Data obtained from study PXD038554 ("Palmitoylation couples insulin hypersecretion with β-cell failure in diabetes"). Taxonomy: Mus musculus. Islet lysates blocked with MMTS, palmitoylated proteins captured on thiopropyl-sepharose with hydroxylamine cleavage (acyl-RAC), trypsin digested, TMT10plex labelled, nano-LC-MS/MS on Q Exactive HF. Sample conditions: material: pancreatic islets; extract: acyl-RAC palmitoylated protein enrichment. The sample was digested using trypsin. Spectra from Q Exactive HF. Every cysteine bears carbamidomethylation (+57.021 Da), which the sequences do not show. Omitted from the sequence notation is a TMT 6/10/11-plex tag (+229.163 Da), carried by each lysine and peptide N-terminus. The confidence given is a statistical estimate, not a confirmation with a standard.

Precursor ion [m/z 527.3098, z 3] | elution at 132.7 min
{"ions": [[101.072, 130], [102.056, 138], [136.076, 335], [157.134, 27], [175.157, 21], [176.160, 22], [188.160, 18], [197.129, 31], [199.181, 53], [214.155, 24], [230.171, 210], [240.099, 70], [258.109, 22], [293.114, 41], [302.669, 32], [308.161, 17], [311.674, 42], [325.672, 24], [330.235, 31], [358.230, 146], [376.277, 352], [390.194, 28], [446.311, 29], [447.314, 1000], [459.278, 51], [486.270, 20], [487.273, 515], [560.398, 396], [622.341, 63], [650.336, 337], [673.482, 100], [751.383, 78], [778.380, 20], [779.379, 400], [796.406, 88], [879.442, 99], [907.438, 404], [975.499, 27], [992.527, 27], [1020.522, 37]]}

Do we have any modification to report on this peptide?
No modifications to list.

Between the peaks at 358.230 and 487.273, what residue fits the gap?
Taking the difference yields 129.043, in agreement with glutamate (E), residue mass 129.043.

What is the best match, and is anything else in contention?
* QEYEQLIAK: high, 99%

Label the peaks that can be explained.
imm. Q at 101.072 | imm. E at 102.056 | imm. Y at 136.076 | tag ion at 230.171 | EQ-H2O internal at 240.099 | EQ internal at 258.109 | EY internal at 293.114 | a1 at 330.235 | b1 at 358.230 | y1 at 376.277 | y2 at 447.314 | a2 at 459.278 | b2 at 487.273 | y3 at 560.398 | a3 at 622.341 | b3 at 650.336 | y4 at 673.482 | a4 at 751.383 | b4 at 779.379 | a5 at 879.442 | b5 at 907.438 | a6 at 992.527 | b6 at 1020.522

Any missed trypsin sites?
The peptide contains none.

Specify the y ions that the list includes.
y1, y2, y3 and y4.

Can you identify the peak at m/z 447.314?
m/z 447.314 is identified as y2, representing the last 2 residues (AK), charge 1+.